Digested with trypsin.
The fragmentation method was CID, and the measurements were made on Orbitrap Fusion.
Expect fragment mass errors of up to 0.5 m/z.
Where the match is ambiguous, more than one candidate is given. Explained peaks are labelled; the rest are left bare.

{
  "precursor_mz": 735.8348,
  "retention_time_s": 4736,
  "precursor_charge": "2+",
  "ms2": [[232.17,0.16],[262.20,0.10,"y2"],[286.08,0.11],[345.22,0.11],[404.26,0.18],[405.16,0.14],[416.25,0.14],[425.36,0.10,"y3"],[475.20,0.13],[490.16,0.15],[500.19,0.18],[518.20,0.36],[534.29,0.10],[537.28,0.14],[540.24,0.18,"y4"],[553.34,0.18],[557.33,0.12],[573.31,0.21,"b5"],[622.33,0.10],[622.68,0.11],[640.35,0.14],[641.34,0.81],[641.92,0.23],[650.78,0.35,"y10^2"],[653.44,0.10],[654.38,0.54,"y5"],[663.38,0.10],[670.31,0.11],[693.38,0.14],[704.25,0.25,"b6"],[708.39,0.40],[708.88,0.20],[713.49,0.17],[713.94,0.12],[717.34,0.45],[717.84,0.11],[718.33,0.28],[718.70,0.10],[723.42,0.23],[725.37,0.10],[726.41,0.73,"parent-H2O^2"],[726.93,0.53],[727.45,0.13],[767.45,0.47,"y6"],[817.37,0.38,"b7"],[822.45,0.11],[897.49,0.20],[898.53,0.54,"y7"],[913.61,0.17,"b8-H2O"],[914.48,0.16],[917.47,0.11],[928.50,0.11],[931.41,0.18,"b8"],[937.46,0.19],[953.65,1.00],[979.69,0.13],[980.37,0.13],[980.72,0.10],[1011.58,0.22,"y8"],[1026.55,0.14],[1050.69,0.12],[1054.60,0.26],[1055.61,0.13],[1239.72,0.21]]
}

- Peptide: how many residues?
  12 amino acid residues.

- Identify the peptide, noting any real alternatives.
  AVC[Carbamidomethyl]ELMLNDYSR (prob. 0.99)